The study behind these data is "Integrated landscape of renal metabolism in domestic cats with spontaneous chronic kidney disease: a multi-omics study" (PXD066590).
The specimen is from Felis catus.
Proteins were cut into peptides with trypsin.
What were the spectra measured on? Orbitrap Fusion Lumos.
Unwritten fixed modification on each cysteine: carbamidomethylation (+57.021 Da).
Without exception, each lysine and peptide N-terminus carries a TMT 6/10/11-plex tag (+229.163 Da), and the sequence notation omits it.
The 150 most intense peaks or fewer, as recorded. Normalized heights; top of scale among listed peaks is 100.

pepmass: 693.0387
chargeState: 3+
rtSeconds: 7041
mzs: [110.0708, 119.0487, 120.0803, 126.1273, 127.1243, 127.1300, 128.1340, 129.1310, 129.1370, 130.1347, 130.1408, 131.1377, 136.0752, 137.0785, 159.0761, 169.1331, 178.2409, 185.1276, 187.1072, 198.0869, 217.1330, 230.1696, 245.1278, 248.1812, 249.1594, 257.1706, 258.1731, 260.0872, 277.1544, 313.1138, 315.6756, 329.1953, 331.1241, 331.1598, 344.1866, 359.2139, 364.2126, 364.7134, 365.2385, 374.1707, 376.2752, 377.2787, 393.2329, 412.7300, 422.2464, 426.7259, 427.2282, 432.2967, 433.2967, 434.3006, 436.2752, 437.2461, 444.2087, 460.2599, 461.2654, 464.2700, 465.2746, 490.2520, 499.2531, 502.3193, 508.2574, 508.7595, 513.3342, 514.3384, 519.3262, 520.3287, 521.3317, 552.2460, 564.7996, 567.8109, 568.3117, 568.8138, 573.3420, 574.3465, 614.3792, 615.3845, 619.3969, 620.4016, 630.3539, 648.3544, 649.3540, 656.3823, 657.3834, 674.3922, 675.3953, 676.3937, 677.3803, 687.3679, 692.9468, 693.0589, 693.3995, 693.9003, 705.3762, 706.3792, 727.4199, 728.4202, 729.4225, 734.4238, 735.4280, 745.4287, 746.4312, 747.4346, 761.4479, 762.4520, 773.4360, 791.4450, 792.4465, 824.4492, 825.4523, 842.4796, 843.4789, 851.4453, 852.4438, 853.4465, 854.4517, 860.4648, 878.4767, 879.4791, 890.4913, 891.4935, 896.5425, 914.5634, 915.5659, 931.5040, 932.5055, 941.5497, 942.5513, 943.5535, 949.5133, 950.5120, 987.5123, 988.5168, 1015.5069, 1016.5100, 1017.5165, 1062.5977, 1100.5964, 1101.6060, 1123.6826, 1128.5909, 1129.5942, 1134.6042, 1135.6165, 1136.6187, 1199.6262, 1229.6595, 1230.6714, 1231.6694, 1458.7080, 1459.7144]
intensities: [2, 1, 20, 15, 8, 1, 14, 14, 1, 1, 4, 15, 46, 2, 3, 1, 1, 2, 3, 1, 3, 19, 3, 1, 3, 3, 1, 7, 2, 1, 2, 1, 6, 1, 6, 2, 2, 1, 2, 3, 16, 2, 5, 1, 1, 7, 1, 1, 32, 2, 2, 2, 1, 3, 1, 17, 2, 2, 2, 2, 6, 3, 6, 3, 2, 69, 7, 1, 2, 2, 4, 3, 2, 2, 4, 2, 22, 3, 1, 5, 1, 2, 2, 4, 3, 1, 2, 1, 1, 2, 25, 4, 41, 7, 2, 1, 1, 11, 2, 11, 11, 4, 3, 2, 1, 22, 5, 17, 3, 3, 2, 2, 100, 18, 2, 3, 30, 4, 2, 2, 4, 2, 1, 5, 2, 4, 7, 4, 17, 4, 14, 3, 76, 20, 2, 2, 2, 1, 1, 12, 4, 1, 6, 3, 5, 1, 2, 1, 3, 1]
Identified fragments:
376.28 → y(1) +K
433.30 → y(2) +G
520.33 → y(3) +S
619.40 → y(4) +V
734.42 → y(5) +D
791.45 → y(6) +G
878.48 → y(7) +S
949.51 → y(8) +A
1062.60 → y(9) +I
393.23 → b(1) +Y
464.27 → b(2) +A
648.35 → b(4) +PS
705.38 → b(5) +G
852.44 → b(6) +F
1015.51 → b(7) +Y
1128.59 → b(8) +I
1199.63 → b(9) +A
1458.71 → b(12) +SGD
502.32 → y(3)-18
773.44 → y(6)-18
860.46 → y(7)-18
931.50 → y(8)-18
365.24 → a(1)
436.28 → a(2)
677.38 → a(5)
824.45 → a(6)
987.51 → a(7)
1100.60 → a(8)
687.37 → precursor-17(3+)
159.08 → AS internal
185.13 → IA internal
187.11 → VS internal
249.16 → YI-28 internal
260.09 → SGD internal
277.15 → YI internal
331.12 → ASGD internal
552.25 → PSGFY internal
120.08 → immonium F
136.08 → immonium Y
230.17 → whole tag
126.13 → reporter ion
127.12 → reporter ion
127.13 → reporter ion
128.13 → reporter ion
129.13 → reporter ion
129.14 → reporter ion
130.13 → reporter ion
130.14 → reporter ion
131.14 → reporter ion
137.08 → immonium Y isotope
377.28 → y(1) isotope
434.30 → y(2) isotope
465.27 → b(2) isotope
521.33 → y(3) isotope
620.40 → y(4) isotope
649.35 → b(4) isotope
706.38 → b(5) isotope
735.43 → y(5) isotope
792.45 → y(6) isotope
825.45 → a(6) isotope
853.45 → b(6) isotope
854.45 → b(6) 2nd isotope
879.48 → y(7) isotope
932.51 → y(8)-18 isotope
950.51 → y(8) isotope
988.52 → a(7) isotope
1016.51 → b(7) isotope
1017.52 → b(7) 2nd isotope
1101.61 → a(8) isotope
1129.59 → b(8) isotope
1459.71 → b(12) isotope
Sequence: YAPSGFYIASGDVSGK (confidence 99%)
Modifications: only the fixed ones; Elemental formula: C90[13C]8H147N19[15N]2O28; Error: +0.4 ppm; Matched intensity: 78%; Source protein: WD repeat domain 1 (WDR1, A0ABI7ZXA9); Location: 66-81; Taxon: Felis catus; Precursor neutral mass: 2076.094 Da
Another precursor seems to contribute: ETITAPVPFEFTHK (3+, m/z 692.39): b(2) 460.26, y(2) 513.33, b(3) 573.34, y(3) 614.38, b(4) 674.39, b(5) 745.43, y(4) 761.45, b(6) 842.48, y(5) 890.49, b(7) 941.55